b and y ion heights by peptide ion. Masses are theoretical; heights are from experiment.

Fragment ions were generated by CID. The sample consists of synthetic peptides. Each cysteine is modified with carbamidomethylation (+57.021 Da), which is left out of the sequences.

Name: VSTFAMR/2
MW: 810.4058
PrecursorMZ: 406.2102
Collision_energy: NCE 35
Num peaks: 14
175.119 4 y(1)
187.108 35 b(2)
262.636 2 y(4)++
288.155 3 b(3)
306.159 8 y(2)
313.160 20 y(5)++
356.676 2 y(6)++
377.197 21 y(3)
435.224 4 b(4)
506.261 4 b(5)
524.265 30 y(4)
625.313 100 y(5)
637.301 4 b(6)
712.345 20 y(6)

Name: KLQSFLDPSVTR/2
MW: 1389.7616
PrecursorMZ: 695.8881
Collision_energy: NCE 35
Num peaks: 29
242.186 2 b(2)
276.167 1 y(2)
337.677 1 y(6)++
370.245 2 b(3)
375.235 1 y(3)
394.219 1 y(7)++
457.277 1 b(4)
462.267 1 y(4)
465.258 1 b(8)++
467.753 1 y(8)++
511.269 1 y(9)++
558.308 1 b(10)++
559.320 100 y(5)
575.299 1 y(10)++
604.345 4 b(5)
608.832 1 b(11)++
631.841 2 y(11)++
674.347 8 y(6)
717.429 3 b(6)
787.431 9 y(7)
832.456 63 b(7)
929.509 1 b(8)
934.499 6 y(8)
1016.541 1 b(9)
1021.531 13 y(9)
1115.609 1 b(10)
1149.590 7 y(10)
1216.657 1 b(11)
1262.674 5 y(11)

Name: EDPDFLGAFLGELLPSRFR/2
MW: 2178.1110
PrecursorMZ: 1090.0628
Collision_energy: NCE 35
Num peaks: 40
322.187 1 y(2)
342.130 1 b(3)
457.157 1 b(4)
478.288 1 y(3)
565.320 1 y(4)
594.348 1 y(10)++
604.225 1 b(5)
662.373 1 y(5)
667.883 1 y(11)++
703.401 1 y(12)++
717.309 1 b(6)
731.912 1 y(13)++
774.330 1 b(7)
775.457 1 y(6)
788.454 1 y(14)++
845.368 1 b(8)
861.988 27 y(15)++
888.541 1 y(7)
919.502 1 y(16)++
929.473 1 b(17)++
968.028 100 y(17)++
992.436 1 b(9)
1017.584 1 y(8)
1025.542 2 y(18)++
1074.605 1 y(9)
1105.520 1 b(10)
1162.542 1 b(11)
1187.690 1 y(10)
1291.584 1 b(12)
1334.758 1 y(11)
1404.668 1 b(13)
1405.795 1 y(12)
1462.817 1 y(13)
1517.752 1 b(14)
1575.901 1 y(14)
1614.805 1 b(15)
1701.837 1 b(16)
1722.969 1 y(15)
1857.938 1 b(17)
1935.049 1 y(17)

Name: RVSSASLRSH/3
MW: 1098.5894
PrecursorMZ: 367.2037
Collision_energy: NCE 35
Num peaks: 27
156.077 53 y(1)
172.108 1 b(3)++
200.109 1 y(3)++
243.109 11 y(2)
251.143 1 b(5)++
256.177 3 b(2)
256.651 18 y(4)++
294.659 8 b(6)++
300.167 80 y(5)++
335.685 26 y(6)++
343.209 19 b(3)
351.201 13 b(7)++
379.201 5 y(7)++
399.210 40 y(3)
422.717 14 y(8)++
429.251 62 b(8)++
430.241 50 b(4)
472.767 100 b(9)++
501.278 65 b(5)
512.294 32 y(4)
588.310 20 b(6)
599.326 47 y(5)
670.363 3 y(6)
701.394 2 b(7)
757.395 1 y(7)
844.427 5 y(8)
944.527 1 b(9)

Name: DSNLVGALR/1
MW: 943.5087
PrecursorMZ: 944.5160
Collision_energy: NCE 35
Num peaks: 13
288.203 1 y(2)
317.109 2 b(3)
359.240 1 y(3)
416.262 2 y(4)
430.193 4 b(4)
515.330 1 y(5)
529.262 1 b(5)
586.283 1 b(6)
628.414 2 y(6)
657.320 2 b(7)
742.457 2 y(7)
770.404 1 b(8)
829.489 100 y(8)

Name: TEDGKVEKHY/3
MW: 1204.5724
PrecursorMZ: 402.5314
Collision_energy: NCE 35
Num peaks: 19
182.081 5 y(1)
224.121 1 y(3)++
231.098 14 b(2)
266.124 1 b(5)++
319.140 4 y(2)
338.177 2 y(5)++
346.124 4 b(3)
380.180 2 b(7)++
403.146 1 b(4)
430.735 10 y(7)++
444.227 1 b(8)++
447.235 1 y(3)
488.248 100 y(8)++
512.757 7 b(9)++
531.241 1 b(5)
552.770 13 y(9)++
576.278 1 y(4)
759.352 1 b(7)
887.447 1 b(8)

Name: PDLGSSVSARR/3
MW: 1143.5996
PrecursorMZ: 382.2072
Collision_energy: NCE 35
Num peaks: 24
166.114 1 y(2)++
175.119 3 y(1)
213.087 19 b(2)
245.148 1 y(4)++
294.682 1 y(5)++
326.171 5 b(3)
331.220 1 y(2)
338.198 4 y(6)++
381.714 1 y(7)++
383.193 1 b(4)
402.257 1 y(3)
410.225 52 y(8)++
466.767 90 y(9)++
470.225 1 b(5)
485.751 2 b(10)++
489.289 2 y(4)
524.281 100 y(10)++
557.257 1 b(6)
588.358 1 y(5)
656.325 1 b(7)
675.390 1 y(6)
743.357 1 b(8)
762.422 1 y(7)
819.443 1 y(8)

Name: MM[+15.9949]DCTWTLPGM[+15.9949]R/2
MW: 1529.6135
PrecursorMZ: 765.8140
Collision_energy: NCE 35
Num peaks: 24
279.083 2 b(2)
322.154 2 y(2)
345.684 1 y(6)++
379.176 2 y(3)
394.110 3 b(3)
476.229 100 y(4)
489.247 4 y(8)++
554.141 3 b(4)
569.263 3 y(9)++
589.313 20 y(5)
626.776 2 y(10)++
655.188 4 b(5)
690.360 19 y(6)
700.294 2 y(11)++
841.268 7 b(6)
876.440 7 y(7)
942.315 6 b(7)
977.487 4 y(8)
1055.400 34 b(8)
1137.518 3 y(9)
1152.452 1 b(9)
1209.474 1 b(10)
1252.545 8 y(10)
1356.509 3 b(11)

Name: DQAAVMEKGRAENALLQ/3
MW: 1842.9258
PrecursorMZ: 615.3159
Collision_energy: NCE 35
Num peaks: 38
244.093 3 b(2)
260.160 8 y(2)
315.130 2 b(3)
373.245 1 y(3)
386.167 2 b(4)
437.210 1 b(8)++
444.282 1 y(4)
465.721 1 b(9)++
485.235 3 b(5)
486.267 1 y(9)++
550.315 2 y(10)++
558.325 3 y(5)
579.290 2 b(11)++
616.276 1 b(6)
643.812 2 b(12)++
680.356 3 y(12)++
687.367 1 y(6)
700.833 5 b(13)++
729.890 3 y(13)++
736.352 6 b(14)++
745.319 3 b(7)
758.404 1 y(7)
765.409 8 y(14)++
792.894 39 b(15)++
800.927 16 y(15)++
849.436 100 b(16)++
864.957 1 y(16)++
873.413 1 b(8)
914.505 1 y(8)
930.435 1 b(9)
971.527 1 y(9)
1086.536 1 b(10)
1099.622 1 y(10)
1157.573 1 b(11)
1228.664 1 y(11)
1286.616 1 b(12)
1359.705 1 y(12)
1400.659 1 b(13)

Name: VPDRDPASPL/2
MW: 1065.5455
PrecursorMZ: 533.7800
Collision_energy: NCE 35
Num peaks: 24
197.128 1 b(2)
229.155 71 y(2)
292.145 1 b(5)++
312.155 1 b(3)
316.187 14 y(3)
340.672 1 b(6)++
376.190 1 b(7)++
378.206 1 y(7)++
387.224 1 y(4)
419.706 3 b(8)++
435.719 1 y(8)++
468.233 10 b(9)++
468.257 10 b(4)
484.246 46 y(9)++
484.277 46 y(5)
583.283 9 b(5)
599.304 1 y(6)
680.336 1 b(6)
751.373 21 b(7)
755.405 1 y(7)
838.405 100 b(8)
870.432 4 y(8)
935.458 1 b(9)
967.484 2 y(9)

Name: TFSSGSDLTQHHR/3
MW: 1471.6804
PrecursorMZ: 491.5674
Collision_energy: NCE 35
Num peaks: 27
175.119 1 y(1)
225.122 1 y(3)++
249.123 11 b(2)
289.151 1 y(4)++
312.178 1 y(2)
336.155 1 b(3)
339.675 1 y(5)++
396.217 2 y(6)++
449.237 1 y(3)
453.731 2 y(7)++
480.209 9 b(5)
497.247 1 y(8)++
525.757 3 y(9)++
567.241 1 b(6)
569.273 7 y(10)++
577.295 1 y(4)
581.262 1 b(11)++
612.789 100 y(11)++
649.792 1 b(12)++
678.343 1 y(5)
682.268 1 b(7)
686.324 2 y(12)++
791.427 1 y(6)
795.352 1 b(8)
896.400 1 b(9)
906.454 1 y(7)
1050.508 1 y(9)

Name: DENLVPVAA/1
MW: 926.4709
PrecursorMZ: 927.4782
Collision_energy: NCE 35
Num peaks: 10
357.213 92 y(4)
359.120 10 b(3)
456.282 6 y(5)
472.204 26 b(4)
569.366 1 y(6)
571.272 100 b(5)
668.325 4 b(6)
683.409 1 y(7)
767.393 25 b(7)
838.430 50 b(8)

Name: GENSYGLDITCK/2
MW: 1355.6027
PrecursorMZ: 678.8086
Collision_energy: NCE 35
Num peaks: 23
187.071 1 b(2)
301.114 3 b(3)
307.143 8 y(2)
375.197 1 y(6)++
388.146 6 b(4)
408.191 29 y(3)
485.239 1 y(8)++
521.275 12 y(4)
528.755 1 y(9)++
551.210 16 b(5)
608.231 3 b(6)
636.302 37 y(5)
650.298 2 y(11)++
721.315 8 b(7)
749.386 13 y(6)
806.408 100 y(7)
836.342 5 b(8)
949.426 15 b(9)
969.471 31 y(8)
1050.474 5 b(10)
1056.503 13 y(9)
1170.546 5 y(10)
1210.505 3 b(11)

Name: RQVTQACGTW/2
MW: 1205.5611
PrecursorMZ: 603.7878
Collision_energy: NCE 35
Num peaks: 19
205.097 35 y(1)
285.167 4 b(2)
306.145 14 y(2)
307.174 2 b(5)++
363.166 19 y(3)
384.235 28 b(3)
451.219 5 b(8)++
485.283 26 b(4)
501.743 64 b(9)++
523.197 38 y(4)
613.342 40 b(5)
684.379 51 b(6)
722.293 16 y(6)
823.340 25 y(7)
844.409 54 b(7)
901.431 19 b(8)
922.409 3 y(8)
1002.479 100 b(9)
1050.467 4 y(9)